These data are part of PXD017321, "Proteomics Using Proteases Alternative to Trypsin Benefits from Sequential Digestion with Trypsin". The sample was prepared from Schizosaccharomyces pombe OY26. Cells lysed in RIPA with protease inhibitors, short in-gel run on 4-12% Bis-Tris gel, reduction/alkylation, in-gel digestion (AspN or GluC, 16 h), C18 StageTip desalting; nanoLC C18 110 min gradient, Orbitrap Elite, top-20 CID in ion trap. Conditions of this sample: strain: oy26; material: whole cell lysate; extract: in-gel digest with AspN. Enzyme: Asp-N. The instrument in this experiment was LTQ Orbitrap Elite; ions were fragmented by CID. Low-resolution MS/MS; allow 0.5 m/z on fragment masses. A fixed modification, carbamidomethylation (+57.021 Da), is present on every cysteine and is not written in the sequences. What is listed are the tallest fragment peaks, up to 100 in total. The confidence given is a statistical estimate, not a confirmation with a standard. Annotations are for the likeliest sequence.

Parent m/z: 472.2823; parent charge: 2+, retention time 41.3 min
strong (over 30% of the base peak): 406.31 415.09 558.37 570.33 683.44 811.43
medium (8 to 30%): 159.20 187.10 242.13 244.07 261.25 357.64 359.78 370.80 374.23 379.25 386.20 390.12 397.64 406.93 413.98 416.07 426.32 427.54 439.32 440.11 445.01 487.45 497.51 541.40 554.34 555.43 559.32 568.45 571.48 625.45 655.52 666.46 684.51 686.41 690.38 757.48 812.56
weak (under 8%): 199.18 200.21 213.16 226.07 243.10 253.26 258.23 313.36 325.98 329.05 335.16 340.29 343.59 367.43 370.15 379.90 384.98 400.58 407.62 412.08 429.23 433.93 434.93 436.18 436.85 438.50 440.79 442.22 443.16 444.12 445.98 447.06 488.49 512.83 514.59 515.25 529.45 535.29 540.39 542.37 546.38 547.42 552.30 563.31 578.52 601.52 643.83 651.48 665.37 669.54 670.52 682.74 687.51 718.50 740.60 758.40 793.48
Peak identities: 261.25 [y2]; 374.23 [y3]; 487.45 [y4]; 558.37 [y5]; 686.41 [y6]; 757.48 [y7]; 379.25 [y7++]; 415.09 [y8++]; 187.10 [b2]; 386.20 [b4]; 570.33 [b6]; 683.44 [b7]; 811.43 [b8]; 406.31 [b8++]; 439.32 [b5-H2O]; 552.30 [b6-H2O]; 665.37 [b7-H2O]; 666.46 [b7-NH3]; 793.48 [b8-H2O]; 488.49 [y4 M+1]; 559.32 [y5 M+1]; 571.48 [b6 M+1]; 684.51 [b7 M+1]; 758.40 [y7 M+1]; 812.56 [b8 M+1]
Match: DAAKAILKN [99%]
Mods: none; Molecular formula: C41H74N12O13; Share of listed intensity explained: 52%; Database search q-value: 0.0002; Organism: Schizosaccharomyces pombe; Order not fixed by the main ion series: none